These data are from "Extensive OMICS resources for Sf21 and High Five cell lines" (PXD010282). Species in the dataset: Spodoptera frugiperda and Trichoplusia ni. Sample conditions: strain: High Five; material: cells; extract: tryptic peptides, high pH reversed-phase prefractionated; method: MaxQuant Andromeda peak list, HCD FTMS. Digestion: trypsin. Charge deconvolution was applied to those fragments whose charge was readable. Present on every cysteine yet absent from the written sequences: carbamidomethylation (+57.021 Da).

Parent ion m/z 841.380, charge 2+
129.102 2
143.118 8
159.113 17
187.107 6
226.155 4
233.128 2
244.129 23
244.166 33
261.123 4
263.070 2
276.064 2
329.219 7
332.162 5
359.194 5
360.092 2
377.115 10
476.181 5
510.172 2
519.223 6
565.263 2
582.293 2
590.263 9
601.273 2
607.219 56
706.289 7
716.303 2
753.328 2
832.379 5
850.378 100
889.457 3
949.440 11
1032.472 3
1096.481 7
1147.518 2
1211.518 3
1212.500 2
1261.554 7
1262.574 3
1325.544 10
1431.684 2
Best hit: SVGINDM[Oxidation]VPYACDPK
Estimated confidence: confident, 99%
Not ruled out: none
Formula: C71H112N18O25S2; Calculated mass: 1680.7487 Da; Backbone bonds with an ion: 12 of 14; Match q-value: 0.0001; From protein: Hydroxysteroid dehydrogenase-like protein 2 (LOC113494723, A0A7E5VKX6); Location: 253-267; Species: Trichoplusia ni; Precursor neutral mass: 1680.745 Da; Order not shown by the fragments: S1-V2, P14-K15
Labelled peaks: 244.166 is y2, 359.194 is y3, 519.223 is y4, 590.263 is y5, 753.328 is y6, 850.378 is y7, 949.440 is y8, 1096.481 is y9, 1211.518 is y10, 1325.544 is y11, 187.107 is b2, 244.129 is b3, 832.379 is b8, 129.102 is y1-H2O, 226.155 is y2-H2O, 1261.554 is y11-CH4SO, 716.303 is b7-NH3, 159.113 is a2, 233.128 is internal PY-CO, 261.123 is internal PY, 263.070 is internal DM[Oxidation], 276.064 is internal CD, 332.162 is internal PYA, 377.115 is internal NDM[Oxidation], 476.181 is internal NDM[Oxidation]V, 607.219 is internal PYACD